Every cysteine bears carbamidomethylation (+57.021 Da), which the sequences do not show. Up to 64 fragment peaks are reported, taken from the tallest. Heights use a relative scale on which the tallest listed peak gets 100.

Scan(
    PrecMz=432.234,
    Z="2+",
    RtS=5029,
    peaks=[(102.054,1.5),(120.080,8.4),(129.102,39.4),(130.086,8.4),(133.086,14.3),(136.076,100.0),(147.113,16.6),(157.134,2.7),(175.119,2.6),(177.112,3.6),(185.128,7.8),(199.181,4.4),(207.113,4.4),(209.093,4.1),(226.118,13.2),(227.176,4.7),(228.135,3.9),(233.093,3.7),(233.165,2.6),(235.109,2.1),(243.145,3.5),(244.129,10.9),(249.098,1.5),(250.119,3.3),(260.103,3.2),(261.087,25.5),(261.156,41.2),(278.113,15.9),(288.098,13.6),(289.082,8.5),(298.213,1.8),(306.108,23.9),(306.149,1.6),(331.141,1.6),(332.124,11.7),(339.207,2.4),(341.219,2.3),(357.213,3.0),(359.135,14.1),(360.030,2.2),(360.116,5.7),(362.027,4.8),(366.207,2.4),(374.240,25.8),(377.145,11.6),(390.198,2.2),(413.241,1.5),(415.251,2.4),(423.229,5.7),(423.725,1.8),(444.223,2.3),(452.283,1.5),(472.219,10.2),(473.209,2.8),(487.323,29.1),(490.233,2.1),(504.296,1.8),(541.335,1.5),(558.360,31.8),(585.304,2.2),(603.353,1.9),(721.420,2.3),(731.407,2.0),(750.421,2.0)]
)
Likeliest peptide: (fo)-NYALLNK, 60%
Measured neutral mass: 862.453 Da
Fragment matches: 147.113 = y1, 261.156 = y2, 374.240 = y3, 487.323 = y4, 558.360 = y5, 721.420 = y6, 306.108 = b2, 377.145 = b3, 490.233 = b4, 129.102 = y1-H2O, 130.086 = y1-NH3, 243.145 = y2-H2O, 244.129 = y2-NH3, 357.213 = y3-NH3, 541.335 = y5-NH3, 288.098 = b2-H2O, 289.082 = b2-NH3, 359.135 = b3-H2O, 360.116 = b3-NH3, 472.219 = b4-H2O, 585.304 = b5-H2O, 278.113 = a2, 423.229 = p-H2O 2+, 423.725 = p-NH3 2+, 157.134 = AL-CO internal, 185.128 = AL internal, 199.181 = LL-CO internal, 207.113 = YA-CO internal, 227.176 = LL internal, 228.135 = LN internal, 235.109 = YA internal, 298.213 = ALL internal, 341.219 = LLN internal, 136.076 = imm Y

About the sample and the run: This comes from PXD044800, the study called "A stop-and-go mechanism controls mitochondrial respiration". Organism: Saccharomyces cerevisiae. Sample conditions: material: mitochondria. Digested with trypsin. Spectra were acquired on Orbitrap Exploris 480.